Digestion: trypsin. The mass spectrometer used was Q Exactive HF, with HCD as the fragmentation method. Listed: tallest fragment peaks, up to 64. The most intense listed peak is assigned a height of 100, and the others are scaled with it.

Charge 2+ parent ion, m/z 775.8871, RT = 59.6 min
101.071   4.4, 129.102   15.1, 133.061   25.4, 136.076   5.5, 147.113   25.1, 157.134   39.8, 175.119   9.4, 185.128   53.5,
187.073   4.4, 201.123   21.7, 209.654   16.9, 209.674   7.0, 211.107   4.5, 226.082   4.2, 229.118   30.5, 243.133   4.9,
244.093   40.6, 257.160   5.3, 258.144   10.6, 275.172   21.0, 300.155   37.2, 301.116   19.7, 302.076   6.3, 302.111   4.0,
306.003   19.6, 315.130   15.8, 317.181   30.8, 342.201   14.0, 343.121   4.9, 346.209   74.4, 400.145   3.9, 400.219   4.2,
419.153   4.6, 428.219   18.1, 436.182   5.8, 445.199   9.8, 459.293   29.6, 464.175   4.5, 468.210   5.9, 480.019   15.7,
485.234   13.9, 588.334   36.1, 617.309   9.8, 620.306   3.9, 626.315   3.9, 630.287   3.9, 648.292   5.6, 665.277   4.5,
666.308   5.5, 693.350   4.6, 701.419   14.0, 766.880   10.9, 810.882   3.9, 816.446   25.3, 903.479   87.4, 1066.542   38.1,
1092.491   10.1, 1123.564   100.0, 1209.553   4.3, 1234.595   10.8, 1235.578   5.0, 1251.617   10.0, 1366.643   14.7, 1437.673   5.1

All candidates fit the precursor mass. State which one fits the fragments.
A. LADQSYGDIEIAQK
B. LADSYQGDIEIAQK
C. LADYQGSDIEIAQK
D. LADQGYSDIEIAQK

Chosen: D (LADQGYSDIEIAQK). b and y ion matches: 16 for A, 14 for B, 16 for C and 19 for D.

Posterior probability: 99%
Assignments:
* 1123.564 = y(10)
* 903.479 = y(8)
* 346.209 = y(3)
* 185.128 = b(2)
* 244.093 = int DQ
* 157.134 = a(2)
* 1066.542 = y(9)
* 300.155 = b(3)
* 588.334 = y(5)
* 229.118 = int DI
* 459.293 = y(4)
* 816.446 = y(7)
* 147.113 = y(1)
* 201.123 = int DI-28
* 275.172 = y(2)
* 301.116 = int DQG
* 428.219 = b(4)
* 315.130 = int ADQ
* 129.102 = y(1)-18
* 1366.643 = y(12)
* 701.419 = y(6)
* 485.234 = b(5)
* 766.880 = precursor-18(2+)
* 1234.595 = y(11)-17
* 258.144 = y(2)-17
* 1092.491 = b(10)
* 1251.617 = y(11)
* 617.309 = y(11)-18(2+)
* 468.210 = b(5)-17
* 436.182 = int QGYS
* 136.076 = imm Y
* 257.160 = y(2)-18
* 1437.673 = y(13)
* 243.133 = int IE
* 464.175 = int DQGY
* 187.073 = int AD
* 101.071 = imm Q
* 400.219 = a(4)
* 630.287 = b(6)-18
* 626.315 = y(11)(2+)